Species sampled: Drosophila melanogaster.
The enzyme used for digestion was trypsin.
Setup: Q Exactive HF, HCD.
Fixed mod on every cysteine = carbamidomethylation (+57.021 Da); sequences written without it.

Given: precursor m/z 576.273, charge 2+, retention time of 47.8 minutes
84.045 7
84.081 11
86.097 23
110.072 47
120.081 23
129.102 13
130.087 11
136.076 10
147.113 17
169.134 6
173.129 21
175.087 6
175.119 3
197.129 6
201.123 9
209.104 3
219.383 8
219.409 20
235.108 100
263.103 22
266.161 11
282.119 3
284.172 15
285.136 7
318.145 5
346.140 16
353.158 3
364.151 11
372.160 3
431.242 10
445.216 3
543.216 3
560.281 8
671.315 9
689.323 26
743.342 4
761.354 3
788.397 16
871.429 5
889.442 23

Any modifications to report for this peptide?
No modification to report.

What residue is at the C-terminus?
Lysine, i.e. K.

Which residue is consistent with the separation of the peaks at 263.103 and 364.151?
Spacing 101.048 -> threonine (T), residue mass 101.048.

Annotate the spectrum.
84.045 imm E-18, 84.081 imm K-17, 110.072 imm H, 120.081 imm F, 129.102 y1-18, 130.087 y1-17, 147.113 y1, 173.129 int(TV-28), 201.123 int(TV), 235.108 a2, 263.103 b2, 266.161 y2-18, 284.172 y2, 285.136 int(FH), 346.140 b3-18, 364.151 b3, 431.242 y3, 560.281 y4, 671.315 y5-18, 689.323 y5, 788.397 y6, 871.429 y7-18, 889.442 y7

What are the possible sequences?
DFTVEEFHK
How sure: high

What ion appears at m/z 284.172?
For m/z 284.172, the assignment is y2: the last 2 residues (HK), charge 1+.